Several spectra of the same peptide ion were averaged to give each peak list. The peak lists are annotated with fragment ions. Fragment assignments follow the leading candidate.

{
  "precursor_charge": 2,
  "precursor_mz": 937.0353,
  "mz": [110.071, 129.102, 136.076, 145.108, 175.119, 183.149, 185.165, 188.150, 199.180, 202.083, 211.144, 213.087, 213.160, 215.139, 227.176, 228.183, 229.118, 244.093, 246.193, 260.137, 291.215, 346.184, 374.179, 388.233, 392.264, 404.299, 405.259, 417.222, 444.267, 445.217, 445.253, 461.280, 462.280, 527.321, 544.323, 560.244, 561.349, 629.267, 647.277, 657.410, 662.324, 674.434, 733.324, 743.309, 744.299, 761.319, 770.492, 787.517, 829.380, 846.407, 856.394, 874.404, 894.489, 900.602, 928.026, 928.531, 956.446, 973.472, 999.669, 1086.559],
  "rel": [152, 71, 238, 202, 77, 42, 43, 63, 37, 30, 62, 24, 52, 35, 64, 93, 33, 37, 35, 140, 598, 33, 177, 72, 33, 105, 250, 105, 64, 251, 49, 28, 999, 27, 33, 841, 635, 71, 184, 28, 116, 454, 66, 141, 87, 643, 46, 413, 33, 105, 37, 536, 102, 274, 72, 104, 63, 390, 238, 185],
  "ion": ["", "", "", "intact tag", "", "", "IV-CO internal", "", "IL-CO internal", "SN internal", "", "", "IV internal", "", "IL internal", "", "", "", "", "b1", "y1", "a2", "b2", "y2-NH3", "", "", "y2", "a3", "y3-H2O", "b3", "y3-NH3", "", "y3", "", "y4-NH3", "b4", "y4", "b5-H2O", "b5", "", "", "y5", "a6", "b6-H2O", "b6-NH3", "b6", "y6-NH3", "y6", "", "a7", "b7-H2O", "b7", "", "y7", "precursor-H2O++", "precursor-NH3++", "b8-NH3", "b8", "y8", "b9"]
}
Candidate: (itraq4)-DNADSNIVILLVGNK(itraq4) (confident)
Chemical formula: C76[13C]6H141N21[15N]2O26
Cleavages seen: 14 of 14

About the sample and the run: Derived from Plasmodium falciparum. For these spectra the fragmentation method was HCD.